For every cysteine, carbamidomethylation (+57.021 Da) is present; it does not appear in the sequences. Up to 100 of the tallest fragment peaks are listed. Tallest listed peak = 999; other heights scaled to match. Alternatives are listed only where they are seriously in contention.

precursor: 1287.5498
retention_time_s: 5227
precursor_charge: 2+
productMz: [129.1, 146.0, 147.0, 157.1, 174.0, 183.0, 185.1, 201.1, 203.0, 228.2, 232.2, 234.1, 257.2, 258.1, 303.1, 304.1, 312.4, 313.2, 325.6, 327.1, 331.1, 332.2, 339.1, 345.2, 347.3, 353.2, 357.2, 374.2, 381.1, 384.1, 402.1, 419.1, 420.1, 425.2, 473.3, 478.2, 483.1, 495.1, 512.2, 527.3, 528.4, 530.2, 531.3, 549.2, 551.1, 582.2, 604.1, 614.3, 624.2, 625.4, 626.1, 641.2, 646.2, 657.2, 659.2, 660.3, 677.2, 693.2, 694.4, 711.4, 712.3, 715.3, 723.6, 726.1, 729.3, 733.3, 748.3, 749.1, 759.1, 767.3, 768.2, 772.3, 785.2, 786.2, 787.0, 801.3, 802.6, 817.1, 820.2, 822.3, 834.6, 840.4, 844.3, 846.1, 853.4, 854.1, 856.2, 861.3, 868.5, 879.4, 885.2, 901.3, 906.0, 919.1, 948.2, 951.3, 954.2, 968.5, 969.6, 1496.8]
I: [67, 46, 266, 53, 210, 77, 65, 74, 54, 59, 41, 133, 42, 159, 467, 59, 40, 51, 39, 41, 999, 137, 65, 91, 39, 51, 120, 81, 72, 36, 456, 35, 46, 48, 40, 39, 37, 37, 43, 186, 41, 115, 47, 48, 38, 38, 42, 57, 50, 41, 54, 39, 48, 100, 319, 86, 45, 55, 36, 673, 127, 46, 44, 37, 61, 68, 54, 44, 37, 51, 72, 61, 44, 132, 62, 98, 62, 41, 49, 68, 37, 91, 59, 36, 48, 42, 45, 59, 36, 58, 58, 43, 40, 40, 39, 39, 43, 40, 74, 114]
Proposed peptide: [Acetyl]-MEVQESGCDPSESGAQEPSPVPSK, 99%
Elemental formula: C104H164N28O44S2
Precursor mass error: -1.8 ppm
Cleavages seen: 15 of 23
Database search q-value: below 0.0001
Protein: Replication factor C subunit 2 (Rfc2, Q9WUK4)
Protein positions: 1-24
Order not shown by the fragments: S6-D9, P10-S11, E12-A15, P20-V21
Ion assignments:
ion	m/z
y1	147.0
y2	234.1
y3	331.1
y5	527.3
y6	614.3
y7	711.4
y8	840.4
y9	968.5
y13++	657.2
y15	1496.8
b1	174.0
b2	303.1
b3	402.1
b4	530.2
b5	659.2
y1-H2O	129.1
y3-H2O	313.2
b3-H2O	384.1
b4-H2O	512.2
b5-H2O	641.2
b6-NH3	729.3
b7-H2O	785.2
b7-NH3	786.2
a1	146.0
a3	374.2
y5 isotope	528.4
b4 isotope	531.3
b5 isotope	660.3
y7 isotope	712.3
b7-NH3 isotope	787.0

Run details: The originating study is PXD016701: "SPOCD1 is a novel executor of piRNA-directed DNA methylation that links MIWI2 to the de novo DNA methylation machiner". The sample analysed here came from Mus musculus. The study asks how the piRNA-guided protein MIWI2 directs de novo DNA methylation of young transposable elements in male foetal germ cells. Anti-HA affinity purifications from foetal testes of mice carrying HA-tagged SPOCD1 were compared with the same purification from wild-type testes to find SPOCD1-associated proteins, with lysates treated with benzonase. Conditions of this sample: material: foetal testis; time: embryonic day 16.5; genotype: Spocd1 HA-tagged (Spocd1HA/+); treatment: benzonase; extract: anti-HA immunoprecipitation. Protein cleavage by trypsin. Run on Orbitrap Fusion Lumos, fragmented with HCD. Fragment m/z values are accurate only to about 0.5.